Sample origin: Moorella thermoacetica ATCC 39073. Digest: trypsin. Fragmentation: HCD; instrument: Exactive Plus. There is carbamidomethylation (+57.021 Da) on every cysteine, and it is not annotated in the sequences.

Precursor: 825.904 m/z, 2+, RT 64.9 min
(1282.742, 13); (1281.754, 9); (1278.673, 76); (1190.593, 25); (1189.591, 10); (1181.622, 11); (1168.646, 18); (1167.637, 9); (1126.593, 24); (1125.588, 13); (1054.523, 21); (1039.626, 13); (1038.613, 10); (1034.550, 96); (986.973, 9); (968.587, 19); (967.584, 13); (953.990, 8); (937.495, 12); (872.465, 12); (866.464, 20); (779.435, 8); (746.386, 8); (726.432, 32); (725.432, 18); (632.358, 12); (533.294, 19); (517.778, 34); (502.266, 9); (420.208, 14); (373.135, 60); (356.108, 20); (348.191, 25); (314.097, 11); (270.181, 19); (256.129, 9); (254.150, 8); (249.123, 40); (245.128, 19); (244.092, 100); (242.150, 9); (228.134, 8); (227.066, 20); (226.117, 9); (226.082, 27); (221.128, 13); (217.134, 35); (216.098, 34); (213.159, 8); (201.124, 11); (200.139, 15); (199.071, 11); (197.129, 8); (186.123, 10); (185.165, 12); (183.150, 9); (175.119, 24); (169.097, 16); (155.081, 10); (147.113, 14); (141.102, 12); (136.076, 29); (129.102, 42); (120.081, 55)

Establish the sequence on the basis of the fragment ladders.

Since the precursor at m/z 825.904 has charge 2+, its neutral mass is 1649.793 Da.

Start at 19.018 (water plus a proton) and follow the y series from the C-terminus:
y1 147.113: +128.095 = K
y(n) 420.208: +273.095 = maybe C(+57.02) + L/I, or S + W; order not shown
y(n) 533.294: +113.086 = L/I
y(n) 632.358: +99.064 = V
y(n) 779.435: +147.077 = F
y(n) 866.464: +87.029 = S
y(n) 937.495: +71.031 = A
y(n) 1034.550: +97.055 = P
y(n) 1181.622: +147.072 = F
y(n) 1278.673: +97.051 = P
Difference between MH+ and the last y ion: 372.13 = an unresolved gap

Starting from a proton (1.007), the b series reads from the N-terminus:
b2 244.092: +243.085 = maybe D + Q, or E + N, or G + W; order not shown
b3 373.135: +129.043 = E

The steps fix [243.085]EPFPASFVL[273.095]K, where a mass stands for residues that they leave open. Any L could be I.

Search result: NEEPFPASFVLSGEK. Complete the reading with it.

NE accounts for the 243.085 gap (calc. 243.086).
SGE accounts for the 273.095 gap (calc. 273.096).
The whole peptide comes to 1649.794 Da, against 1649.793 measured.

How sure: confident
Peak labels:
244.09	b2
1034.55	y10
1278.67	y12
373.14	b3
120.08	immonium F
129.10	y1-H2O
217.13	int. PF-CO
517.78	y10²⁺
216.10	a2
226.08	b2-H2O
227.07	b2-NH3
866.46	y8
356.11	b3-NH3
533.29	y5
245.13	int. PF
169.10	int. PA
420.21	y4
147.11	y1
185.17	int. VL-CO
141.10	int. PA-CO
937.50	y9
632.36	y6
201.12	int. LS
1181.62	y11
502.27	int. PASFV
256.13	int. PAS
213.16	int. VL
779.44	y7